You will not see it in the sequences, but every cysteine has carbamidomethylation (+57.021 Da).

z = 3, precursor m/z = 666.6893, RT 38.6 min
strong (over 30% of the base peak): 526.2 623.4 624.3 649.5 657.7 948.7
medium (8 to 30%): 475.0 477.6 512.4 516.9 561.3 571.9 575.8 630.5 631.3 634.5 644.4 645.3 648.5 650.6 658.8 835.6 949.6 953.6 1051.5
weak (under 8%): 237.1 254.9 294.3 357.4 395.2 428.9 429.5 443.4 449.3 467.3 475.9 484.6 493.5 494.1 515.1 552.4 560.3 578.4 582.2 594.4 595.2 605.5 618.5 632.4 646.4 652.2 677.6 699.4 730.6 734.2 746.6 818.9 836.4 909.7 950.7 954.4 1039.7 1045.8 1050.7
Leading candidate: R[Label:13C(6)]PPSDLYLPPPDHGTPAR[Label:13C(6)] [45%]
Observed mass: 1997.046 Da
Ion assignments: 357.4 is b3; 475.0 is b8^2+ or y13-H2O^3+; 477.6 is y9^2+; 526.2 is y10^2+; 571.9 is b10^2+; 644.4 is y6; 746.6 is b13^2+; 835.6 is b7; 948.7 is b8; 949.6 is b8 M+1; 953.6 is y9; 1045.8 is b9; 1050.7 is y10

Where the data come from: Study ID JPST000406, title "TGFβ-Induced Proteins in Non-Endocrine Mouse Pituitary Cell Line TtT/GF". Source organism: Mus musculus. Conditions of this sample: strain: TtT/GF; material: cultured cells; silac mix: vehicle (light) and TGFβ (heavy); fraction: fraction 15. Proteolytic enzyme: trypsin. Tandem mass spectra were obtained on LTQ Orbitrap. Fragment tolerance: 0.5 m/z.